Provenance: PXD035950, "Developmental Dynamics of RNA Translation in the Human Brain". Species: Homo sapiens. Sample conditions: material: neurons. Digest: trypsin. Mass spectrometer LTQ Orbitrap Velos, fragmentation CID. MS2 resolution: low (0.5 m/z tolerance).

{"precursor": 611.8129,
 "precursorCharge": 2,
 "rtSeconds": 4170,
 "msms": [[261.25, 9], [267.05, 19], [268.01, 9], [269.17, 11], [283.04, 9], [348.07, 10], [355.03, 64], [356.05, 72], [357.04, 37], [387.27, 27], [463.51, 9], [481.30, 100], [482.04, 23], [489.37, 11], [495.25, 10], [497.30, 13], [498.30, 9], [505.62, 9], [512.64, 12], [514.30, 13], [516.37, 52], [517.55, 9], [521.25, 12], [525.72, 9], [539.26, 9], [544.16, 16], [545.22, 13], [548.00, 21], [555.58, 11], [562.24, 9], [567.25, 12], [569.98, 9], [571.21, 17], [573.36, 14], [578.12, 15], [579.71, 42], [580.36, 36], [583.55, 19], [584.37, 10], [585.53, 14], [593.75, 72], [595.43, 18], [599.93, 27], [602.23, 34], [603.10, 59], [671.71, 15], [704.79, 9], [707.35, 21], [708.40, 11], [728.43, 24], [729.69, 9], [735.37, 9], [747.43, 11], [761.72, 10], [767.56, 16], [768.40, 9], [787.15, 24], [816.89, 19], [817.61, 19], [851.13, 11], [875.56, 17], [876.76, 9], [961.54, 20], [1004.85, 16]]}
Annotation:
387.27 y3
516.37 y4
728.43 y6
875.56 y7
348.07 b3
495.25 b4
707.35 b6
603.10 prec-H2O 2+
517.55 y4 isotope
708.40 b6 isotope
Leading candidate: M[Oxidation]AEM[Oxidation]LVELVR
Assignment confidence: 0.99
Formula: C51H91N13O17S2
Calculated monoisotopic mass: 1221.6097 Da
Mass error: +1.2 ppm
Intensity explained: 18%
Bond coverage: 4 of 9
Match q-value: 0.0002
Source protein: MORF4 family-associated protein 1 (MRFAP1, Q9Y605)
Protein positions: 110-119
Order not fixed by the main ion series: M1-E3, L5-V6, L8-R10